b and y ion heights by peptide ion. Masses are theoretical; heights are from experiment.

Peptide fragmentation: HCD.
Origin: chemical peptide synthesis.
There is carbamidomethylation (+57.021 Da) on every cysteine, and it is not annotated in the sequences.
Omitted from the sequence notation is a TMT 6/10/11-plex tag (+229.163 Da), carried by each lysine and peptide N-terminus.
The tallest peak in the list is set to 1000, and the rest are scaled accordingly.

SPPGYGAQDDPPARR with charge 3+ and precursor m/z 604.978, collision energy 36
1217.564 / 180 b10
1102.537 / 30 b9
859.451 / 20 b7
788.414 / 30 b6
748.866 / 10 y14(2+)
731.393 / 30 b5
596.363 / 90 y5
568.329 / 40 b4
499.310 / 70 y4
356.198 / 20 y6(2+)
317.202 / 50 b1
298.685 / 1000 y5(2+)
250.159 / 90 y4(2+)
175.119 / 70 y1

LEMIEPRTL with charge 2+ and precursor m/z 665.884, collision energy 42
988.513 / 70 y8
942.517 / 10 b6
859.471 / 70 y7
845.464 / 290 b5
728.430 / 20 y6
716.421 / 270 b4
615.346 / 30 y5
603.337 / 610 b3
600.336 / 10 b8(2+)
549.813 / 50 b7(2+)
486.303 / 1000 y4
472.297 / 540 b2
389.251 / 30 y3
343.254 / 220 b1
233.150 / 70 y2
132.102 / 30 y1

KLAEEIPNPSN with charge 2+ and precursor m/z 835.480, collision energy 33
1353.814 / 140 b8
1142.719 / 390 b6
1029.635 / 470 b5
900.592 / 80 b4
771.549 / 50 b3
769.453 / 30 b10(2+)
725.937 / 20 b9(2+)
700.512 / 50 b2
677.411 / 320 b8(2+)
641.325 / 10 y6
620.389 / 130 b7(2+)
587.428 / 100 b1
571.863 / 630 b6(2+)
528.241 / 290 y5
515.321 / 670 b5(2+)
431.188 / 60 y4
317.146 / 1000 y3
220.093 / 150 y2
133.061 / 30 y1

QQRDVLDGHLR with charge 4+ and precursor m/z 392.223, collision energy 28
597.310 / 70 y5
571.312 / 200 b8(2+)
542.801 / 550 b7(2+)
486.287 / 20 b2
485.288 / 110 b6(2+)
482.283 / 70 y4
462.749 / 10 y8(2+)
428.746 / 280 b5(2+)
426.897 / 30 b9(3+)
425.262 / 70 y3
405.235 / 10 y7(2+)
379.211 / 340 b4(2+)
358.229 / 30 b1
355.701 / 40 y6(2+)
321.698 / 30 b3(2+)
299.159 / 50 y5(2+)
288.203 / 440 y2
241.645 / 1000 y4(2+)
213.135 / 340 y3(2+)
175.119 / 100 y1

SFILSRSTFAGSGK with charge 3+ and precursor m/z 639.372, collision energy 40
1121.652 / 80 b8
983.536 / 130 y8
896.504 / 100 y7
800.456 / 90 y13(2+)
795.456 / 190 y6
777.471 / 150 b5
726.922 / 70 y12(2+)
698.893 / 40 b11(2+)
690.439 / 360 b4
670.382 / 110 y11(2+)
648.388 / 360 y5
634.864 / 30 b9(2+)
577.355 / 1000 b3
520.329 / 160 y3
467.290 / 80 b6(2+)
464.271 / 280 b2
433.297 / 180 y2
376.276 / 340 y1
317.202 / 240 b1

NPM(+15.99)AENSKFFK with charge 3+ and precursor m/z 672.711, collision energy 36
1428.825 / 20 y8
1357.788 / 10 y7
1228.745 / 20 y6
1114.703 / 20 y5
1027.670 / 20 y4
836.960 / 160 y10(2+)
820.929 / 20 b10(2+)
788.434 / 20 y9(2+)
747.395 / 20 b9(2+)
714.916 / 190 y8(2+)
679.398 / 80 y7(2+)
673.861 / 30 b8(2+)
670.413 / 160 y3
659.338 / 10 b4
614.876 / 200 y6(2+)
588.301 / 20 b3
557.855 / 90 y5(2+)
523.344 / 160 y2
514.339 / 110 y4(2+)
441.266 / 40 b2
376.276 / 210 y1
344.213 / 1000 b1

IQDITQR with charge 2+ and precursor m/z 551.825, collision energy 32
928.530 / 170 b6
800.472 / 210 b5
760.395 / 200 y6
699.424 / 250 b4
632.336 / 60 y5
586.340 / 1000 b3
517.309 / 820 y4
471.313 / 100 b2
404.225 / 50 y3
343.254 / 190 b1
303.178 / 30 y2
175.119 / 350 y1

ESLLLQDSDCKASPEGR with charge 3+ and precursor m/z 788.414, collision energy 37
1804.906 / 10 y14
1691.822 / 50 y13
1578.738 / 50 y12
1450.679 / 70 y11
1390.672 / 30 b10
1335.652 / 80 y10
1248.620 / 30 y9
1230.641 / 200 b9
1133.594 / 120 y8
1115.615 / 30 b8
1095.062 / 150 b16(2+)
1066.551 / 100 b15(2+)
1028.583 / 340 b7
1003.015 / 130 y16(2+)
973.563 / 30 y7
959.499 / 100 y15(2+)
953.503 / 130 b13(2+)
913.556 / 140 b6
909.987 / 120 b12(2+)
902.957 / 120 y14(2+)
874.469 / 140 b11(2+)
846.415 / 140 y13(2+)
789.873 / 90 y12(2+)
785.497 / 420 b5
725.843 / 80 y11(2+)
672.413 / 1000 b4
668.330 / 900 y10(2+)
624.814 / 50 y9(2+)
616.305 / 240 y6
567.300 / 990 y8(2+)
559.329 / 820 b3
545.268 / 230 y5
487.285 / 80 y7(2+)
458.236 / 330 y4
446.245 / 510 b2
361.183 / 20 y3
359.213 / 460 b1
232.140 / 900 y2
175.119 / 270 y1

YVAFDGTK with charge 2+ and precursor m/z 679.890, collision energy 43
983.504 / 40 b7
966.546 / 110 y7
882.456 / 50 b6
867.477 / 180 y6
825.434 / 320 b5
796.440 / 130 y5
710.407 / 110 b4
649.372 / 180 y4
563.339 / 410 b3
534.345 / 810 y3
492.302 / 530 b2
477.323 / 90 y2
393.234 / 1000 b1
376.276 / 360 y1

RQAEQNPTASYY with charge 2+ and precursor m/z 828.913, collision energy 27
1475.744 / 20 b11
1312.681 / 110 b10
1225.649 / 140 b9
1154.612 / 70 b8
956.511 / 360 b6
943.416 / 20 y8
842.468 / 100 b5
815.357 / 30 y7
738.376 / 610 b11(2+)
714.410 / 130 b4
701.314 / 210 y6
656.844 / 1000 b10(2+)
613.328 / 640 b9(2+)
585.367 / 50 b3
577.809 / 410 b8(2+)
527.286 / 100 b7(2+)
514.330 / 20 b2
503.214 / 20 y4
478.759 / 180 b6(2+)
432.177 / 30 y3
386.271 / 40 b1
345.145 / 180 y2
182.081 / 40 y1